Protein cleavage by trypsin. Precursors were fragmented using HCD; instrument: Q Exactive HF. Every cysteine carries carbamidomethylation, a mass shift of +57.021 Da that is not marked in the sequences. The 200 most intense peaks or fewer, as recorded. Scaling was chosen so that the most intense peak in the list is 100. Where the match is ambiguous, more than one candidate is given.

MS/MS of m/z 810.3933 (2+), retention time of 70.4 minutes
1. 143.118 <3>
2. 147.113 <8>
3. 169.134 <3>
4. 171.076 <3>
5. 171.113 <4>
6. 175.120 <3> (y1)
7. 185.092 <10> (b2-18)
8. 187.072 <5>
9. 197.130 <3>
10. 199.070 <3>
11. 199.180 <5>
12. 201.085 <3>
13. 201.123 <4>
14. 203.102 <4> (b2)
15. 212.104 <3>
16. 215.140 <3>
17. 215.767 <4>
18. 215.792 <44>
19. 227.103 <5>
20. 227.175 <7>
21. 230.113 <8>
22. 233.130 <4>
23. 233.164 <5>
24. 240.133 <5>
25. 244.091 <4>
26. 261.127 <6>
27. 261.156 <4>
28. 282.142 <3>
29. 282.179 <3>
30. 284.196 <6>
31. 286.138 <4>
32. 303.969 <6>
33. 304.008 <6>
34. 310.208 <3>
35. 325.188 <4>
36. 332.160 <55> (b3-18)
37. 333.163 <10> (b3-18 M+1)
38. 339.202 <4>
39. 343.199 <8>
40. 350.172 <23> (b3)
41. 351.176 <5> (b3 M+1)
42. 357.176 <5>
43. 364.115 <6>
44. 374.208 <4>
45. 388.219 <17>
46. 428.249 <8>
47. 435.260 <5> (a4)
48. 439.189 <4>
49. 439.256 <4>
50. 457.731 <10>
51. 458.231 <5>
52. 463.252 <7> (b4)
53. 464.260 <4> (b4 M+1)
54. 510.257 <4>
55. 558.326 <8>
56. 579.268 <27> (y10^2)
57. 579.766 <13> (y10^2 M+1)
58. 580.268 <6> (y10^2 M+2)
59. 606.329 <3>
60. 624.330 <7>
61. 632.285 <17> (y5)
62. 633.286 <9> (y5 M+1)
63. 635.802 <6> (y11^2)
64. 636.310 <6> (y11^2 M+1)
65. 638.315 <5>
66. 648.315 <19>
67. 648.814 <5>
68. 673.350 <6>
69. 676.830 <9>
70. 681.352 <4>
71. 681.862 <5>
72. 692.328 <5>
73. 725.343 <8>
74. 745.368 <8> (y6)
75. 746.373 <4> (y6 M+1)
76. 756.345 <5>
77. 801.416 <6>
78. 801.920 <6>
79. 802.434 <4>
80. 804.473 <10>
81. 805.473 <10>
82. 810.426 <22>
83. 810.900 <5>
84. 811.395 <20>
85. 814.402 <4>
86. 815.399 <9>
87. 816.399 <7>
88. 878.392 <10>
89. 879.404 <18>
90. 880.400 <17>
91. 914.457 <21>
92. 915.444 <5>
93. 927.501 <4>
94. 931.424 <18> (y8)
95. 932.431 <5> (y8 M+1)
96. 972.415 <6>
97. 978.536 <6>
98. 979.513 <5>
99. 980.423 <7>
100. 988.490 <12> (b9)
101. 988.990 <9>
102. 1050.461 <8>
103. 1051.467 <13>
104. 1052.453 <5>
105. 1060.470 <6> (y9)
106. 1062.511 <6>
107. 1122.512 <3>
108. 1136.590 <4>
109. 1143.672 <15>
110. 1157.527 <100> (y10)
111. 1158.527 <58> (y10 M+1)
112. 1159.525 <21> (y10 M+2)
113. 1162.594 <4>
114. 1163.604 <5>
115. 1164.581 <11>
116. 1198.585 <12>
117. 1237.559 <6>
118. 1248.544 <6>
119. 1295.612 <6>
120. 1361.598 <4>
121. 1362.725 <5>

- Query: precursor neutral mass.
  Take the m/z, subtract 1.00728, multiply what remains by 2, and you get 1618.772 Da.

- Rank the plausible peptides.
  1. TTFLPEGELPECAR - 0.99